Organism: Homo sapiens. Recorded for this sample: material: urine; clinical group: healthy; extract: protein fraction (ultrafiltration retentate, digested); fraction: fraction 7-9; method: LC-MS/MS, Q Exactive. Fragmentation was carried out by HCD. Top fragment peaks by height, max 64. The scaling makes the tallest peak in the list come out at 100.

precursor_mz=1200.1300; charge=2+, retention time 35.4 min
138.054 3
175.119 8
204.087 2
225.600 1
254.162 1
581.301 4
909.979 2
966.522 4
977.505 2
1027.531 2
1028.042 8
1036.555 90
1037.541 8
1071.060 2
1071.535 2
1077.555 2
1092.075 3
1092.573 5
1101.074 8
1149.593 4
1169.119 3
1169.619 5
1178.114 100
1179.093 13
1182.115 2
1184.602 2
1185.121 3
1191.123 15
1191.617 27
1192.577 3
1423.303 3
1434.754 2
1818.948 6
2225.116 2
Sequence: TPEPRPSLSHLLSQYYGAGVAR 90%
Chemical formula: C107H167N31O32; Theoretical neutral mass: 2398.2393 Da; Mass error: +2.5 ppm; Intensity explained: 55%; Protein: N-acetylmuramoyl-L-alanine amidase (PGLYRP2, Q96PD5); Taxon: Homo sapiens; Measured neutral mass: 2398.245 Da
Fragment assignments:
175.119: y1
254.162: int(PR)
581.301: b5
909.979: y17++
1027.531: y19-H2O++
1028.042: y19-NH3++
1036.555: y19++
1071.535: y10
1077.555: b20++
1092.075: y20-H2O++
1092.573: y20-NH3++
1101.074: y20++
1149.593: y21++
1184.602: y11
1191.123: precursor-H2O++
1191.617: precursor-NH3++
1434.754: y13
1818.948: y17
2225.116: b21